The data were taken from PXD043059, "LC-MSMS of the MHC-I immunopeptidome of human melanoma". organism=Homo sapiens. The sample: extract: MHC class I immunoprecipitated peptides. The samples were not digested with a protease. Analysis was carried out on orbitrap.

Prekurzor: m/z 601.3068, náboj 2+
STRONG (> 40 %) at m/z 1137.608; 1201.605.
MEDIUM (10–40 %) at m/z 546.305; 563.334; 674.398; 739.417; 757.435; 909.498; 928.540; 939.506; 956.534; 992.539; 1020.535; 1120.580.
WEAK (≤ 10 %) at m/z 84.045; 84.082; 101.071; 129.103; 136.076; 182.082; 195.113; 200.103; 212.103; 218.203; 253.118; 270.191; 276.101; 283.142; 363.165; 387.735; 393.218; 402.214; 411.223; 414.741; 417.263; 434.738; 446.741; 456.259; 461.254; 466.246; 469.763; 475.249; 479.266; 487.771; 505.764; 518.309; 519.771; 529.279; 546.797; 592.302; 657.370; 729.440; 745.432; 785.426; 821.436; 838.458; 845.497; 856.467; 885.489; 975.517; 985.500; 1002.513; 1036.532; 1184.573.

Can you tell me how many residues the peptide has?
It contains 9 residues.

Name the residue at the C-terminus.
It is tyrosine (Y).

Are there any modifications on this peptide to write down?
Yes, the peptide bears oxidation on M6.

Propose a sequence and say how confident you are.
{"RLFEKM(ox)QAY": "99%"}

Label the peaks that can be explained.
84.045 imm. E-H2O, 84.082 imm. K-NH3, 101.071 imm. Q, 136.076 imm. Y, 182.082 y1, 253.118 y2, 270.191 b2, 363.165 y3-H2O, 402.214 b6-H2O(2+), 411.223 b6(2+), 417.263 b3, 466.246 b7-H2O(2+), 475.249 b7(2+), 518.309 a4, 529.279 b4-NH3, 546.305 b4, 592.302 precursor-H2O(2+), 657.370 b5-NH3, 674.398 b5, 757.435 b6-CH4SO, 821.436 b6, 956.534 b8-CH4SO, 992.539 a8, 1002.513 b8-H2O, 1020.535 b8, 1201.605 precursor

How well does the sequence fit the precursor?
Error in ppm: +2.4 (calculated m/z 601.3053).

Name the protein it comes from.
Transcription elongation factor SPT6 (SUPT6H, Q7KZ85), residues 415 to 423.

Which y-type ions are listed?
y1 and y2.

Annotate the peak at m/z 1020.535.
You are looking at b8 at m/z 1020.535, which corresponds to the first 8 residues (RLFEKMQA), charge 1+.